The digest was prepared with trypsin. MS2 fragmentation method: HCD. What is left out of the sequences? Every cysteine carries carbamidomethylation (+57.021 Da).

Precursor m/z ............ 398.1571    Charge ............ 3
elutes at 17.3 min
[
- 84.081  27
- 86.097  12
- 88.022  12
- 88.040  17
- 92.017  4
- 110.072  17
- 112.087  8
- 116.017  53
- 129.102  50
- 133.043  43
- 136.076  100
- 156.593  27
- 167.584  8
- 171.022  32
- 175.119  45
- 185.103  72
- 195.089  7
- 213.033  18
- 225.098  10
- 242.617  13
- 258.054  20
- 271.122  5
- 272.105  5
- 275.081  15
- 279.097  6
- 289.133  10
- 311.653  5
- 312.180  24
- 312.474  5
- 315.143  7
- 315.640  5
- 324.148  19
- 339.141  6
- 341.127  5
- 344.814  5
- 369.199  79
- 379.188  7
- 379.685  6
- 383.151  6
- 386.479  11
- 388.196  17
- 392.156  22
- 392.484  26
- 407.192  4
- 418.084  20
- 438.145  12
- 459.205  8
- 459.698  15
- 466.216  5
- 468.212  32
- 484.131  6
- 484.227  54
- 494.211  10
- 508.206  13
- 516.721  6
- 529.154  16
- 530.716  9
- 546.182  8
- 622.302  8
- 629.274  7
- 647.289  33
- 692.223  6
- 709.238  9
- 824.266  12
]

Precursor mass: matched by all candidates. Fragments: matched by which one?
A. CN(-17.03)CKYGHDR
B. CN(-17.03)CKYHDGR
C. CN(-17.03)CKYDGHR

C, that is, CN(-17.03)CKYDGHR. Counting the matched b and y ions gives 12 for A, 12 for B and 17 for C.

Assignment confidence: 0.85
Fragment annotation: 84.081 is immonium K-NH3; 88.040 is immonium D; 110.072 is immonium H; 112.087 is immonium R-NH3; 133.043 is a1+; 136.076 is immonium Y; 156.593 is y2++; 175.119 is y1+; 185.103 is y3++; 195.089 is GH internal; 242.617 is y4++; 258.054 is b2+; 279.097 is YD internal; 289.133 is CK internal; 312.180 is y2+; 312.474 is y7+++; 315.143 is y5-H2O++; 324.148 is y5++; 344.814 is y8+++; 369.199 is y3+; 379.188 is y6-H2O++; 379.685 is y6-NH3++; 388.196 is y6++; 392.156 is prec-H2O+++; 392.484 is prec-NH3+++; 407.192 is KYD internal; 418.084 is b3+; 459.205 is y7-H2O++; 459.698 is y7-NH3++; 466.216 is y4-H2O+; 468.212 is y7++; 484.227 is y4+; 508.206 is y8-NH3++; 516.721 is y8++; 529.154 is b4-NH3+; 546.182 is b4+; 629.274 is y5-H2O+; 647.289 is y5+; 692.223 is b5-NH3+; 709.238 is b5+; 824.266 is b6+